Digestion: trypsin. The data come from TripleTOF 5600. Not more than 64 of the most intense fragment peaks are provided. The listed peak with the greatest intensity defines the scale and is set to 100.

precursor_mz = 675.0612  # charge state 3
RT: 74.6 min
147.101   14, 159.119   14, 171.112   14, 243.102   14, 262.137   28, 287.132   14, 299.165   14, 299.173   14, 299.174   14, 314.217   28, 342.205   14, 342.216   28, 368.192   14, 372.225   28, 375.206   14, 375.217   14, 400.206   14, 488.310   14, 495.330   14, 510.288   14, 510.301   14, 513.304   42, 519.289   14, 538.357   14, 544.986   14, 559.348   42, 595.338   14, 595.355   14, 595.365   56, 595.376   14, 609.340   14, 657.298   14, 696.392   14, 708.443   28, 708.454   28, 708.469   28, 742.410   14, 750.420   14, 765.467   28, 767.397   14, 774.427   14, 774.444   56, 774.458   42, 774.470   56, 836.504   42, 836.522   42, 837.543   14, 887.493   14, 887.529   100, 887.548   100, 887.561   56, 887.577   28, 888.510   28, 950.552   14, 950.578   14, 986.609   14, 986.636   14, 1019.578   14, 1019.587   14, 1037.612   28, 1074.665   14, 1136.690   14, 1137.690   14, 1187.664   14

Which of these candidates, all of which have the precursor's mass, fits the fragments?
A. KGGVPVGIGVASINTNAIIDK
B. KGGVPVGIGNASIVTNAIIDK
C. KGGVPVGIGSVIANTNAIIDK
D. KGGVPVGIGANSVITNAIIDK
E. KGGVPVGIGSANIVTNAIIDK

Select D (KGGVPVGIGANSVITNAIIDK). How many b and y ions match? 9 for A, 11 for B, 9 for C, 14 for D and 10 for E.

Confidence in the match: very strong, 99%
Ions assigned: 262.137 (y2), 375.217 (y3), 488.310 (y4), 559.348 (y5), 774.444 (y7), 887.529 (y8), 1187.664 (y11), 342.216 (b4), 595.355 (b7), 708.443 (b8), 765.467 (b9), 836.504 (b10), 950.552 (b11), 519.289 (b12++), 1019.578 (b12-H2O), 510.288 (b12-H2O++), 299.173 (int. NAI), 342.205 (int. IID)